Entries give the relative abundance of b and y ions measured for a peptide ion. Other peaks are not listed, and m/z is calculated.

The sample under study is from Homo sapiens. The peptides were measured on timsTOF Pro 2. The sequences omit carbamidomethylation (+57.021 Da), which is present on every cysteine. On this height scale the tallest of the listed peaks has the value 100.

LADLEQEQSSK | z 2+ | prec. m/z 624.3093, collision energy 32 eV
300.155[91] <b3>
449.235[43] <y4>
578.278[49] <y5>
706.337[51] <y6>
799.383[28] <b7>
835.379[46] <y7>
927.442[42] <b8>
948.463[100] <y8>
1014.474[35] <b9>
1063.490[55] <y9>
1134.527[61] <y10>

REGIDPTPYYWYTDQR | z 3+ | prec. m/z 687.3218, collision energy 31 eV
303.178[72] <y2>
418.204[25] <y3>
433.722[47] <b8++>
456.257[31] <b4>
515.254[56] <b9++>
516.233[34] <y7++>
519.252[42] <y4>
571.283[30] <b5>
596.785[26] <b10++>
646.291[67] <y9++>
668.336[31] <b6>
682.315[85] <y5>
689.825[32] <b11++>
769.384[100] <b7>
868.395[33] <y6>
1029.500[31] <b9>
1031.458[55] <y7>
1192.563[43] <b10>
1194.521[34] <y8>
1291.574[24] <y9>
1378.643[21] <b11>

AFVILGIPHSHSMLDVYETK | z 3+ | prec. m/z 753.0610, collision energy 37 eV
219.113[24] <b2>
318.181[87] <b3>
431.265[44] <b4>
540.266[27] <y4>
544.349[32] <b5>
601.371[54] <b6>
639.335[33] <y5>
714.455[54] <b7>
754.362[27] <y6>
772.364[50] <y13++>
828.906[34] <y14++>
857.417[47] <y15++>
867.446[31] <y7>
913.959[100] <y16++>
970.501[32] <y17++>
998.486[33] <y8>
1020.035[54] <y18++>
1085.518[22] <y9>
1309.609[31] <y11>

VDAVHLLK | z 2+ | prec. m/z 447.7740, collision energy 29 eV
286.140[100] <b3>
373.281[25] <y3>
510.340[29] <y4>
522.267[63] <b5>
609.408[63] <y5>
635.351[67] <b6>
680.445[60] <y6>
748.435[79] <b7>
795.472[83] <y7>

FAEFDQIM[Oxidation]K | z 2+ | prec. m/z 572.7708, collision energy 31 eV
407.232[97] <y3>
535.291[74] <y4>
650.318[60] <y5>
797.386[86] <y6>
851.393[68] <b7>
926.429[36] <y7>
997.466[52] <y8>
998.429[100] <b8>

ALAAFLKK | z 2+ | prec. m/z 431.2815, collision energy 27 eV
256.166[7] <b3>
275.208[15] <y2>
327.203[13] <b4>
388.292[18] <y3>
474.271[9] <b5>
535.360[9] <y4>
606.397[23] <y5>
677.434[100] <y6>
715.450[10] <b7>
790.519[24] <y7>

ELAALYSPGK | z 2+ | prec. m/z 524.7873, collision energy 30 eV
301.187[23] <y3>
314.171[50] <b3>
385.208[14] <b4>
388.219[20] <y4>
498.292[11] <b5>
551.282[21] <y5>
664.366[26] <y6>
735.404[30] <y7>
806.441[100] <y8>
902.462[21] <b9>